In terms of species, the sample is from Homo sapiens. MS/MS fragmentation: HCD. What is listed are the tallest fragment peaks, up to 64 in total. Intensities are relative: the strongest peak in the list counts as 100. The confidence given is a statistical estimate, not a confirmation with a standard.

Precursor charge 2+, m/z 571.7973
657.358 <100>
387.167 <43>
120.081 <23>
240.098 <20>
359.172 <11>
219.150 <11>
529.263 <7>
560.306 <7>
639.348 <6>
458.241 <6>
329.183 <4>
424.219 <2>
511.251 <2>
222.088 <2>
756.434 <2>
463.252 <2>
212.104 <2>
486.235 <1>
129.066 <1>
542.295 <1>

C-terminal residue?
K = lysine.

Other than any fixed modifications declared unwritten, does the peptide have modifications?
Yes. Reportable: cyclisation to pyroglutamate on the N-terminus.

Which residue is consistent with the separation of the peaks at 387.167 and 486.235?
It works out to 99.068, which fits valine (V) (residue mass 99.068).

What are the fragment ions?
{"y4": 463.252, "y5 +P": 560.306, "y6 +P": 657.358, "y6^2": 329.183, "y7 +V": 756.434, "b2 +[Gln->pyro-Glu]-QQ": 240.098, "b3 +F": 387.167, "b4 +V": 486.235, "y5-H2O": 542.295, "y6-H2O": 639.348, "b2-H2O": 222.088, "a2": 212.104, "a3": 359.172, "a4": 458.241, "internal PPTQ": 424.219, "internal PPTQS": 511.251, "Imm-F": 120.081}

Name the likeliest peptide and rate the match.
[Gln->pyro-Glu]-QQFVPPTQSK, near certain